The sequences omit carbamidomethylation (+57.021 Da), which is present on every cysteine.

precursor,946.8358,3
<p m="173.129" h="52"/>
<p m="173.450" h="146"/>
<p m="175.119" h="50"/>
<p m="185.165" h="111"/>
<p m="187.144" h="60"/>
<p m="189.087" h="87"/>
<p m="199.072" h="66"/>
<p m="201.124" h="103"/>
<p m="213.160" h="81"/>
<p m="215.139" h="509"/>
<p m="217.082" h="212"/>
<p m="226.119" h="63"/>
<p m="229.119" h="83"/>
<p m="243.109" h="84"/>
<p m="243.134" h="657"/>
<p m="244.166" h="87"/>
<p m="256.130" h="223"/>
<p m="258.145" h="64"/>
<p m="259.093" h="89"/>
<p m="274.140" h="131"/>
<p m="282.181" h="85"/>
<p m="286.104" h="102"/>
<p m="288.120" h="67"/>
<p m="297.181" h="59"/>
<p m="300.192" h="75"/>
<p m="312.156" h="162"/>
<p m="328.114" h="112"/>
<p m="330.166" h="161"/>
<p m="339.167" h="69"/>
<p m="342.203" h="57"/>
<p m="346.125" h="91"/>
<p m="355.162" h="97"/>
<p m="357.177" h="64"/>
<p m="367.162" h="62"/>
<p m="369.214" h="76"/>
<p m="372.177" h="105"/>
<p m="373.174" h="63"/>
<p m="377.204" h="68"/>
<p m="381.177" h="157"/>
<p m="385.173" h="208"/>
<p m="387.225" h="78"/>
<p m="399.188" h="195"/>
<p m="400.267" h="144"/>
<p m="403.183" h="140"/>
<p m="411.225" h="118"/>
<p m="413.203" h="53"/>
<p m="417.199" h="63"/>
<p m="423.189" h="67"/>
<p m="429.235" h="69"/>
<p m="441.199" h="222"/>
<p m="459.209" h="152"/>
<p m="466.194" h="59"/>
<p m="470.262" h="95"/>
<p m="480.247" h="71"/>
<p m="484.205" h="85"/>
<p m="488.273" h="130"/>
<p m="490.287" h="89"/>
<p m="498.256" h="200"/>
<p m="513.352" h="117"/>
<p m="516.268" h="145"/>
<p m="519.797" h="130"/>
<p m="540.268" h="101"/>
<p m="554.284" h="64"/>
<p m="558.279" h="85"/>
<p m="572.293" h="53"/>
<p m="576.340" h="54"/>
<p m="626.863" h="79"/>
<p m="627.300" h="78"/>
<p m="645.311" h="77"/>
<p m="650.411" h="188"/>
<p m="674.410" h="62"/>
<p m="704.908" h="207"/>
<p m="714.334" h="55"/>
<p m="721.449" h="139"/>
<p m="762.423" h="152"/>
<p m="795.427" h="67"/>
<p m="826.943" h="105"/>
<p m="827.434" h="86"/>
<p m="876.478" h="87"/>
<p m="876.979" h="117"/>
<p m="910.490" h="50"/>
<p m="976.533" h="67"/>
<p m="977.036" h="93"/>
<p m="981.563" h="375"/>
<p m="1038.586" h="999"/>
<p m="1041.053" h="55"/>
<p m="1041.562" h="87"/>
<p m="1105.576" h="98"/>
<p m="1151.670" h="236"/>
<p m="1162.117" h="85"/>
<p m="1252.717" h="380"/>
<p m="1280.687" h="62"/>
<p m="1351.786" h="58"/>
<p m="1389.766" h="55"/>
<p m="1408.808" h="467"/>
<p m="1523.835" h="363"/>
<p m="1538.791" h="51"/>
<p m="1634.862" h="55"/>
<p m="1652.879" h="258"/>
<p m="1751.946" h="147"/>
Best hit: IESSVIEESIVEN[Deamidated]GVTIGPYAHLRPK
Estimated confidence: 99%
PTMs: deamidation on N13
Formula: C126H204N32O42
Theoretical neutral mass: 2837.4811 Da
Precursor mass error: +1.6 ppm
Intensity explained: 76%
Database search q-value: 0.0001
Protein: Bifunctional protein GlmU (glmU, Q8RHM3)
Measured neutral mass: 2837.486 Da
Residues whose order the peaks leave open: I1-E2, S9-I10, P19-Y20, P25-K26
Fragment assignments: 173.129: internal-SI-CO, 185.165: internal-VI-CO, 189.087: internal-ES-CO, 199.072: internal-ES-H2O, 201.124: internal-SI, 213.160: internal-VI, 215.139: a2, 217.082: internal-ES, 229.119: internal-VE, 243.134: b2, 244.166: y2, 256.130: internal-SSV-H2O, 258.145: internal-GVT, 259.093: internal-EE, 274.140: internal-SSV, 282.181: internal-SVI-H2O, 300.192: internal-SVI, 312.156: b3-H2O, 328.114: internal-EES-H2O, 330.166: b3, 342.203: internal-VIE, 346.125: internal-EES, 369.214: internal-TIGP, 372.177: internal-IEE, 373.174: internal-N[Deamidated]GVT, 387.225: internal-SSVI, 399.188: b4-H2O, 400.267: y3, 403.183: internal-ESSV, 417.199: b4, 429.235: internal-SVIE, 459.209: internal-IEES, 488.273: a5, 498.256: b5-H2O, 513.352: y4, 516.268: b5, 519.797: y9^2, 576.340: y10^2, 626.863: y11^2, 650.411: y5, 704.908: y13^2, 721.449: y6, 762.423: y14^2, 826.943: y15^2, 876.478: y16^2, 876.979: y16^2 isotope, 976.533: y18^2, 977.036: y18^2 isotope, 981.563: y8, 1038.586: y9, 1041.053: y19^2, 1041.562: y19^2 isotope, 1105.576: y20^2, 1151.670: y10, 1162.117: y21^2, 1252.717: y11, 1351.786: y12, 1408.808: y13, 1523.835: y14, 1634.862: y15-H2O, 1652.879: y15, 1751.946: y16

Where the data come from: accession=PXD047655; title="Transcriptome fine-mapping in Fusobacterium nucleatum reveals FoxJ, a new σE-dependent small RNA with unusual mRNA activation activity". Organism: Fusobacterium nucleatum subsp. nucleatum ATCC 23726. Conditions of this sample: strain: ATCC 23726; material: cells; genome: NZ_CP028109.1. Proteins were digested with trypsin. Setup: Orbitrap Fusion, HCD.